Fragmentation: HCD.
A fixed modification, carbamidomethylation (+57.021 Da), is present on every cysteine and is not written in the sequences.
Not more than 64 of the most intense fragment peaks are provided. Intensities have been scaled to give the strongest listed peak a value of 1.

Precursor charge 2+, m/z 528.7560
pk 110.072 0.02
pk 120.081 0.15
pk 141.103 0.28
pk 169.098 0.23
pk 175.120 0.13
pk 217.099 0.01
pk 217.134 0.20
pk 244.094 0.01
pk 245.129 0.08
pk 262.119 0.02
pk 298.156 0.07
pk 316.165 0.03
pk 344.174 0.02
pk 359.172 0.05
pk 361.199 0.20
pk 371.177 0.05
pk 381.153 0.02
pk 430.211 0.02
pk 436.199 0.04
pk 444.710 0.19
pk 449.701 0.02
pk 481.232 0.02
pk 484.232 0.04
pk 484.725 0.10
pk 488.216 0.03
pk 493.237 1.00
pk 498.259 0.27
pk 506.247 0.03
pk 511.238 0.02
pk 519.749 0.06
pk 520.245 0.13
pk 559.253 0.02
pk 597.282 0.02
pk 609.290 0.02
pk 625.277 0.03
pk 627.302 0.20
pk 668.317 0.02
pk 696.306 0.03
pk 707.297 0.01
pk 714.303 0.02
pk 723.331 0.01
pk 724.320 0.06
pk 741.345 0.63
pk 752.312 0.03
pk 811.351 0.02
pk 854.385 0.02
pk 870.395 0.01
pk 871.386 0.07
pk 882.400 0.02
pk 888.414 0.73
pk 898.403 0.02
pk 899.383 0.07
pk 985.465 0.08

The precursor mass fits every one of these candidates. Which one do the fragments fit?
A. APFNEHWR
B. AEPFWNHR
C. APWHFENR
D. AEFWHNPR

Best fit: A
b and y ions matched in the spectrum: 16 for A, 4 for B, 7 for C and 4 for D.

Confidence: very high
Explained peaks:
Imm-H 110.072
Imm-F 120.081
a(2) 141.103
b(2) 169.098
y(1) 175.120
int PF-CO 217.134
int NE 244.094
int PF 245.129
int FN 262.119
b(3)-H2O 298.156
b(3) 316.165
y(2)-NH3 344.174
int PFN 359.172
y(2) 361.199
y(5)^2 371.177
int NEH 381.153
b(4) 430.211
y(6)-NH3^2 436.199
y(6)^2 444.710
y(3)-NH3 481.232
y(7)-H2O^2 484.232
y(7)-NH3^2 484.725
int PFNE 488.216
y(7)^2 493.237
y(3) 498.259
p-H2O^2 519.749
p-NH3^2 520.245
b(5) 559.253
y(4)-H2O 609.290
int PFNEH 625.277
y(4) 627.302
a(6) 668.317
b(6) 696.306
y(5)-H2O 723.331
y(5)-NH3 724.320
y(5) 741.345
int PFNEHW 811.351
y(6)-NH3 871.386
b(7) 882.400
y(6) 888.414
y(7) 985.465